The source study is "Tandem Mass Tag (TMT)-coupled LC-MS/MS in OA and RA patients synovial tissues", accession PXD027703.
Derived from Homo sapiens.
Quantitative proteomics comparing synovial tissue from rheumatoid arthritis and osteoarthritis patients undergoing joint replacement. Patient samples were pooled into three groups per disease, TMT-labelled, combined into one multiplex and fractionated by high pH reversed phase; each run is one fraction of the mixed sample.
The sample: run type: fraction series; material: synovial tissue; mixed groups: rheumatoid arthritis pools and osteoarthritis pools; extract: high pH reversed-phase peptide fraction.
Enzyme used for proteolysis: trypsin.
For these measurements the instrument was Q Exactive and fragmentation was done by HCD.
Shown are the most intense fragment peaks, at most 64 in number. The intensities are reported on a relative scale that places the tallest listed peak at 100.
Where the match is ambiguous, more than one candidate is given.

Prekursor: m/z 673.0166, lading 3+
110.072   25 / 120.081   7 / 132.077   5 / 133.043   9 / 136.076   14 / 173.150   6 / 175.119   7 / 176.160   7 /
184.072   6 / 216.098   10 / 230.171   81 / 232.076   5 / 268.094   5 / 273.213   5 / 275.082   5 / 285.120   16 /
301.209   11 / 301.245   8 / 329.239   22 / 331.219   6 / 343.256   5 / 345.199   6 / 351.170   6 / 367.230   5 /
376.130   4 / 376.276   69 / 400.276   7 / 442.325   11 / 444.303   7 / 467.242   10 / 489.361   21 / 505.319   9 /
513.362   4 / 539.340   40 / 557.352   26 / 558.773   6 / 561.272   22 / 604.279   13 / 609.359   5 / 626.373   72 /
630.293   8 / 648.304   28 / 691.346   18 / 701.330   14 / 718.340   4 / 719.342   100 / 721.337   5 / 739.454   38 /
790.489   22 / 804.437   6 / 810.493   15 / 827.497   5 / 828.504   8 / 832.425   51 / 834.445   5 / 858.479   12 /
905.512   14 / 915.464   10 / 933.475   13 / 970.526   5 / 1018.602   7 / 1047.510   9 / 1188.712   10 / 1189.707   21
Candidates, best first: {"[TMT6plex]-DTDSAITNC[Carbamidomethyl]ALSYK[TMT6plex]": "confident"}
PTMs: a TMT 6/10/11-plex tag on the N-terminus, carbamidomethylation on C9 and a TMT 6/10/11-plex tag on K14 | Molecular formula: C80[13C]8H143N19[15N]2O30S | Intensity explained: 62% | Organism: Homo sapiens
Identified fragments:
110.072   25 ? / 120.081   7 ? / 132.077   5 ? / 133.043   9 immonium C(cam) / 136.076   14 immonium Y / 173.150   6 ? / 175.119   7 ? / 176.160   7 ? /
184.072   6 ? / 216.098   10 internal-TN / 230.171   81 intact tag / 232.076   5 internal-C[Carbamidomethyl]A / 268.094   5 ? / 273.213   5 ? / 275.082   5 internal-NC[Carbamidomethyl] / 285.120   16 ? /
301.209   11 ? / 301.245   8 ? / 329.239   22 ? / 331.219   6 ? / 343.256   5 ? / 345.199   6 b1 / 351.170   6 ? / 367.230   5 ? /
376.130   4 internal-TNC[Carbamidomethyl] / 376.276   69 y1 / 400.276   7 ? / 442.325   11 ? / 444.303   7 ? / 467.242   10 ? / 489.361   21 ? / 505.319   9 ? /
513.362   4 ? / 539.340   40 y2 / 557.352   26 ? / 558.773   6 ? / 561.272   22 b3 / 604.279   13 ? / 609.359   5 ? / 626.373   72 y3 /
630.293   8 b4-H2O / 648.304   28 b4 / 691.346   18 a5 / 701.330   14 b5-H2O / 718.340   4 ? / 719.342   100 b5 / 721.337   5 ? / 739.454   38 y4 /
790.489   22 ? / 804.437   6 ? / 810.493   15 y5 / 827.497   5 ? / 828.504   8 ? / 832.425   51 b6 / 834.445   5 ? / 858.479   12 ? /
905.512   14 ? / 915.464   10 b7-H2O / 933.475   13 b7 / 970.526   5 y6 / 1018.602   7 ? / 1047.510   9 b8 / 1188.712   10 ? / 1189.707   21 ?